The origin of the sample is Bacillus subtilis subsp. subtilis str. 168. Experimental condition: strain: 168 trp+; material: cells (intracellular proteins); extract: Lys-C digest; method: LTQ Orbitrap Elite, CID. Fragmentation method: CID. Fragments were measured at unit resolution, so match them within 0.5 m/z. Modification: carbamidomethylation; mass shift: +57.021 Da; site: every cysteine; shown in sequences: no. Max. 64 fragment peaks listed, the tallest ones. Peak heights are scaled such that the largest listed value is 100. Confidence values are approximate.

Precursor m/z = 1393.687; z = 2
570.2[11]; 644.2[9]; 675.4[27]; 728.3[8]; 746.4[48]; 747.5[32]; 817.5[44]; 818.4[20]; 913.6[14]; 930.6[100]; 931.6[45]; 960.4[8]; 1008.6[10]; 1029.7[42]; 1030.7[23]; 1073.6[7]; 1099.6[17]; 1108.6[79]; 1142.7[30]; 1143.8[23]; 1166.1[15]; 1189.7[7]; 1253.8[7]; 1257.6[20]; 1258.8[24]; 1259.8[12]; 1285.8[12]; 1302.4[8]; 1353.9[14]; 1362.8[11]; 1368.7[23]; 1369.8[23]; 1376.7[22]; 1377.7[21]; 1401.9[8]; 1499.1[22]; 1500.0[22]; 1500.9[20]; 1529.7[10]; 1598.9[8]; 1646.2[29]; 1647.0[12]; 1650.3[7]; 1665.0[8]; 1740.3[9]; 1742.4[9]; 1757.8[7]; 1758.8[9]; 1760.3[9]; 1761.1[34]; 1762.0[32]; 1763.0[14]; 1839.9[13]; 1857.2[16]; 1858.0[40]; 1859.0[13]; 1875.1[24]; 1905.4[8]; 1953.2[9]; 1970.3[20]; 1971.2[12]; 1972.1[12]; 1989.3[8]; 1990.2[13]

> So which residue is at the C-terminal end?
K, that is, lysine.

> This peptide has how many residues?
Residue count: 25.

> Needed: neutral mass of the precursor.
M = (m/z − 1.00728) × 2 = 2785.359 Da.

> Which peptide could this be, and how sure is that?
EEVVDPEDIDM(+15.99)LQDLVLAATNEALK
Confidence: 99%
Lower-ranked matches: n/a

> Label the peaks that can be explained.
675.4 [y6]; 728.3 [y7-H2O]; 746.4 [y7]; 817.5 [y8]; 818.4 [y8 isotope]; 913.6 [y9-NH3 or b8]; 930.6 [y9]; 931.6 [y9 isotope]; 1008.6 [b9-H2O]; 1029.7 [y10]; 1030.7 [y10 isotope]; 1142.7 [y11]; 1143.8 [y11 isotope]; 1257.6 [y12]; 1368.7 [y13-NH3]; 1369.8 [y13-NH3 isotope]; 1529.7 [b13]; 1757.8 [b15]; 1758.8 [b15 isotope]; 1761.1 [y16]; 1762.0 [y16 isotope]; 1839.9 [b16-NH3]